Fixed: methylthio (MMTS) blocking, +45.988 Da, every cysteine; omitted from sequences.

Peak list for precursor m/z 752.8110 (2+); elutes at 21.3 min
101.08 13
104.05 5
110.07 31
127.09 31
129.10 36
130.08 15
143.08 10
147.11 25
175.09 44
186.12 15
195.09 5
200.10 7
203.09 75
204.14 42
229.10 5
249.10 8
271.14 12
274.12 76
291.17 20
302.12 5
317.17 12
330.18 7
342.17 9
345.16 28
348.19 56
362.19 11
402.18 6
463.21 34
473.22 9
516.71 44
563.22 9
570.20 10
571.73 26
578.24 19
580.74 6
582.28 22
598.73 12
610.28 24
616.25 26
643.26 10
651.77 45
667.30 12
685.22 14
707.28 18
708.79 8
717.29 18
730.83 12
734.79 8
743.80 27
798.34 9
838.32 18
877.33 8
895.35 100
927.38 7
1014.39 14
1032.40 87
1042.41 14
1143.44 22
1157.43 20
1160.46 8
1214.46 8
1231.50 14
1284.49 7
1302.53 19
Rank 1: AMAAQHGMEDDGSGK
Certainty: firm
Modifications: none
Molecular formula: C58H93N19O24S2
Theoretical neutral mass: 1503.6082 Da
Share of listed intensity explained: 81%
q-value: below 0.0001
Source protein: Gelsolin (GSN, O93510)
Location: 428-442
Measured neutral mass: 1503.607 Da
Fragment annotation:
101.08 13 n/a
104.05 5 imm. M
110.07 31 imm. H
127.09 31 n/a
129.10 36 y1-H2O
130.08 15 y1-NH3
143.08 10 int. AA
147.11 25 y1
175.09 44 a2
186.12 15 n/a
195.09 5 n/a
200.10 7 int. AQ
203.09 75 n/a
204.14 42 y2
229.10 5 n/a
249.10 8 n/a
271.14 12 int. AAQ
274.12 76 b3
291.17 20 y3
302.12 5 n/a
317.17 12 a4
330.18 7 y4-H2O
342.17 9 n/a
345.16 28 b4
348.19 56 y4
362.19 11 n/a
402.18 6 int. MAAQ
463.21 34 y5
473.22 9 b5
516.71 44 y10^2+
563.22 9 n/a
570.20 10 n/a
571.73 26 y11-H2O^2+
578.24 19 y6
580.74 6 y11^2+
582.28 22 a6
598.73 12 n/a
610.28 24 b6
616.25 26 y12^2+
643.26 10 y13-NH3^2+
651.77 45 y13^2+
667.30 12 b7
685.22 14 n/a
707.28 18 y7
708.79 8 n/a
717.29 18 y14^2+
730.83 12 n/a
734.79 8 n/a
743.80 27 parent-H2O^2+
798.34 9 b8
838.32 18 y8
877.33 8 y9-H2O
895.35 100 y9
927.38 7 b9
1014.39 14 y10-H2O
1032.40 87 y10
1042.41 14 b10
1143.44 22 y11-NH3
1157.43 20 b11
1160.46 8 y11
1214.46 8 b12
1231.50 14 y12
1284.49 7 n/a
1302.53 19 y13

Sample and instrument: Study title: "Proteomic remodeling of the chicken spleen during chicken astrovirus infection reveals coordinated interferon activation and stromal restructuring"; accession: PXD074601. Derived from Gallus gallus. The sample: strain: specific-pathogen-free White Leghorn; material: spleen; time: 4 days post-infection. Digestion enzyme: trypsin. These spectra were measured on Q Exactive.